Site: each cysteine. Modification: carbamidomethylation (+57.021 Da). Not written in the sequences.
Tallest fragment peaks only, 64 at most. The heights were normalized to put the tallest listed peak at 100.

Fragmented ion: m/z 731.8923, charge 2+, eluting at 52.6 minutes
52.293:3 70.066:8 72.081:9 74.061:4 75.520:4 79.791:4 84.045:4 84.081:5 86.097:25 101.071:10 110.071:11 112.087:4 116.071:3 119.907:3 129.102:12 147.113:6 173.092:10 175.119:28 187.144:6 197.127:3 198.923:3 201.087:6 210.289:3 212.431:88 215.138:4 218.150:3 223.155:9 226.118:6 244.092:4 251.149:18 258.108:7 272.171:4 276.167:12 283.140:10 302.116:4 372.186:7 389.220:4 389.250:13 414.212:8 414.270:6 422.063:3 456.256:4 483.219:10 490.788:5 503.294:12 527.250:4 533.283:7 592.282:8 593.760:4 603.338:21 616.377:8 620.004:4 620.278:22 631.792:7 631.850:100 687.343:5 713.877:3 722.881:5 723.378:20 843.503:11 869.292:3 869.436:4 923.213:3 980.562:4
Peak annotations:
y1	175.119
y2	276.167
y3	389.250
y4	503.294
y5	616.377
y7	843.503
y8	980.562
y8 2+	490.788
y10 2+	603.338
y11 2+	631.850
b2	201.087
b3	258.108
b5	483.219
b6	620.278
a2	173.092
a6	592.282
precursor-H2O 2+	722.881
precursor-NH3 2+	723.378
internal LT-CO	187.144
internal LT-H2O	197.127
internal LT	215.138
internal HI-CO	223.155
internal PQ	226.118
internal HI	251.149
internal GPQ	283.140
imm. P	70.066
imm. T	74.061
imm. E-H2O	84.045
imm. L/I	86.097
imm. Q	101.071
imm. H	110.071
imm. R-NH3	112.087
Ranking:
- AEGPQHINLNLTR (confidence 99%)
Calculated mass: 1461.7688 Da
Error: +0.8 ppm
Protein match: Iron-sulfur cluster biogenesis chaperone, mitochondrial (CNAG_05199, J9VPF5)
Position in protein: 323-335
Taxon: Cryptococcus neoformans
Specificity: one end was not made by the enzyme
Residues the ladder does not order: A1-E2, P4-Q5, I7-N8

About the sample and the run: Species sampled: Cryptococcus neoformans VNI. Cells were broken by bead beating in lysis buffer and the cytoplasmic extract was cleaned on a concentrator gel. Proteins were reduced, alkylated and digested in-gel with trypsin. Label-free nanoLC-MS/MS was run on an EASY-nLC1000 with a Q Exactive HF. Recorded for this sample: strain: clinical isolate 2807 (VNI); material: cytoplasmic protein extract of yeast cells; medium: minimal medium. Digested with trypsin. Source instrument: Q Exactive HF.